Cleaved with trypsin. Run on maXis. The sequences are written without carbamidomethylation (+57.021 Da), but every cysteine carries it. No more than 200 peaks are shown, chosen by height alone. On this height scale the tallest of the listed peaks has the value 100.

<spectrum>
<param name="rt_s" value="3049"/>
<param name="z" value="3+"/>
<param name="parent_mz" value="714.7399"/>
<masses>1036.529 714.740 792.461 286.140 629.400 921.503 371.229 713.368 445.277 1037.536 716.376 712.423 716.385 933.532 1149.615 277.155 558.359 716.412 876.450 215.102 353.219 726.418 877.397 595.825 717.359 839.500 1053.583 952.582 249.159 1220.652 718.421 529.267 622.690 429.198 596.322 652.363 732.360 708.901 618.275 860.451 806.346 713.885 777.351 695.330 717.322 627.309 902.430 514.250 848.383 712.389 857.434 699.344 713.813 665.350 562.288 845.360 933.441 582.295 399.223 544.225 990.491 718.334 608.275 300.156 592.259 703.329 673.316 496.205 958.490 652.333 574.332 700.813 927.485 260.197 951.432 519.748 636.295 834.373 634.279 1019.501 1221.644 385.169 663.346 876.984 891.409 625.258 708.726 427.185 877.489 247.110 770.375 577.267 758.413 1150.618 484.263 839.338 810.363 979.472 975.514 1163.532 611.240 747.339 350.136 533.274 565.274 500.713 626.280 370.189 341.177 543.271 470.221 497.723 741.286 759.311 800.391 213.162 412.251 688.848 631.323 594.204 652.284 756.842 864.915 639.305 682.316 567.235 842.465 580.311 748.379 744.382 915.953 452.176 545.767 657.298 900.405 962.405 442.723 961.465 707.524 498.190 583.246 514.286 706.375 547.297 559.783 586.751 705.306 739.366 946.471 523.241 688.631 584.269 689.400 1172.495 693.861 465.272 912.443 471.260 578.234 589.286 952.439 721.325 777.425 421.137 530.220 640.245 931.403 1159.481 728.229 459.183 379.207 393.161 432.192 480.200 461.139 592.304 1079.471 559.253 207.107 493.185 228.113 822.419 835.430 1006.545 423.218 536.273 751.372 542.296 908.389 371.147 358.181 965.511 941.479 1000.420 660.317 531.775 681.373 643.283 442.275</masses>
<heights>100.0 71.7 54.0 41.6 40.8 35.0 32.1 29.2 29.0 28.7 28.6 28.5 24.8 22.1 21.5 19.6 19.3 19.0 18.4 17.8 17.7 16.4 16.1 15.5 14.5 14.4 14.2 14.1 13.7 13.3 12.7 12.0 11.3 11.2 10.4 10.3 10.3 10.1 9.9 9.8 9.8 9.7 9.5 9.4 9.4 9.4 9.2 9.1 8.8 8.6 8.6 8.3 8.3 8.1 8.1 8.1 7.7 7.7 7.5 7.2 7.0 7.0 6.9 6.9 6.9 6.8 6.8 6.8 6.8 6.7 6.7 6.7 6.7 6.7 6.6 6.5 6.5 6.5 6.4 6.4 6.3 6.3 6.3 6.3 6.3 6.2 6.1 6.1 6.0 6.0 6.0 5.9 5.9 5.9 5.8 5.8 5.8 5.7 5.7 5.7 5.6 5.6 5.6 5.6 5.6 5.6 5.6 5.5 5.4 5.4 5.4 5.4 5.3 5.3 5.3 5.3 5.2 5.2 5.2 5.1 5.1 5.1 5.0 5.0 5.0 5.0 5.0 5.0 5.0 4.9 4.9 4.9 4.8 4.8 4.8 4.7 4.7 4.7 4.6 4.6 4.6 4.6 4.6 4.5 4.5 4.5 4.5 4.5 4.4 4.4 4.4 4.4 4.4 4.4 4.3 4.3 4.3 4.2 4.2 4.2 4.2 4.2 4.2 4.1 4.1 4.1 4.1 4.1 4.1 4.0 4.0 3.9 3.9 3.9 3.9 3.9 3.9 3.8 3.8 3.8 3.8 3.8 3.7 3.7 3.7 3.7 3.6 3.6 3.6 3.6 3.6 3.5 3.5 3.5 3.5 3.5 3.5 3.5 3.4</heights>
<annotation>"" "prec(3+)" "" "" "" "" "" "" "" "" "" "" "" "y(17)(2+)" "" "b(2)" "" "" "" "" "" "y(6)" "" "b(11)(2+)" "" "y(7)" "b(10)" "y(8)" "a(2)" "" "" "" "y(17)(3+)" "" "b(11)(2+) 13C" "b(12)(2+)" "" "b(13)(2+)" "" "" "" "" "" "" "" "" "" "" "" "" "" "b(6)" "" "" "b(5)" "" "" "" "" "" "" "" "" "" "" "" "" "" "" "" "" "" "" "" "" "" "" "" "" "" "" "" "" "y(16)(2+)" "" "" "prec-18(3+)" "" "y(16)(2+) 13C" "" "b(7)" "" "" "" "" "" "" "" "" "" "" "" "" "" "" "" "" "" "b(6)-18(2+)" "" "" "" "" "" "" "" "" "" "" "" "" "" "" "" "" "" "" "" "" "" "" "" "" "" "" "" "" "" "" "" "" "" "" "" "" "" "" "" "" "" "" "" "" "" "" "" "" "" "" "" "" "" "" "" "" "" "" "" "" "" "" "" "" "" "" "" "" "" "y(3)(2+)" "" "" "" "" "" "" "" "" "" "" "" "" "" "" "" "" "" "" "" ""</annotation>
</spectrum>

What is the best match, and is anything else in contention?
YLLGDHAGLIHLLVITHEK
Est. probability: 0.99